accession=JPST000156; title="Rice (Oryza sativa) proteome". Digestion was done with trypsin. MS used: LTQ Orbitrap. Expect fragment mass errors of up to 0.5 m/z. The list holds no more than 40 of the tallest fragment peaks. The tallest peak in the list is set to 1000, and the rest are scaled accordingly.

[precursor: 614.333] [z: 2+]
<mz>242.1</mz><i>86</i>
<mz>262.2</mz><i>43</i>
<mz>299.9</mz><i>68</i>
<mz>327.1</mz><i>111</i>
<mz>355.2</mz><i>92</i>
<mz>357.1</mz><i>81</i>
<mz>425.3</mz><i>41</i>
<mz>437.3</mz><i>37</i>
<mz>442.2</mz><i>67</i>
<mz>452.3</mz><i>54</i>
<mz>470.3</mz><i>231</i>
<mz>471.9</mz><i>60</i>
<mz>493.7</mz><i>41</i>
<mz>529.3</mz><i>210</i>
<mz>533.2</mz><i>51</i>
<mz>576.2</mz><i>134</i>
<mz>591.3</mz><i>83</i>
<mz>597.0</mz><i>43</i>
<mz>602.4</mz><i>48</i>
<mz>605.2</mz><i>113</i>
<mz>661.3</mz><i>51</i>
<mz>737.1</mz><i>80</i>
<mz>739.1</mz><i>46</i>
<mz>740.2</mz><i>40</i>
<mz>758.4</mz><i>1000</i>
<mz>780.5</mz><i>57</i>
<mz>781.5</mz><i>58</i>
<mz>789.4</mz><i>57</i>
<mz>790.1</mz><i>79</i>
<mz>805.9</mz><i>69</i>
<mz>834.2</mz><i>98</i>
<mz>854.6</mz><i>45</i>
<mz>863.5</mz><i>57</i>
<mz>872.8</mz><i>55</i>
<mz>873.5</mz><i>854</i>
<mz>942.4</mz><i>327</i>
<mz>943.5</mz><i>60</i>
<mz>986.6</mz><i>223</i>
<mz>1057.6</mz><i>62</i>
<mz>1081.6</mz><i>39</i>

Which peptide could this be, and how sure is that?
GLALDPTNEGLK (0.99)

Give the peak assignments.
y(6) = 661.3; y(7) = 758.4; y(8) = 873.5; y(8)++ = 437.3; y(9) = 986.6; y(9)++ = 493.7; y(10) = 1057.6; y(10)++ = 529.3; b(3) = 242.1; b(4) = 355.2; b(5) = 470.3; b(11) = 1081.6; b(5)-H2O = 452.3; a(4) = 327.1; a(5) = 442.2; precursor-H2O++ = 605.2

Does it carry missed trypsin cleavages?
None were missed.

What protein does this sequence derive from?
STI1 domain-containing protein (OsJ_07704, B9F1C2), residues 96 to 107; number of other genes with the same peptide: 1.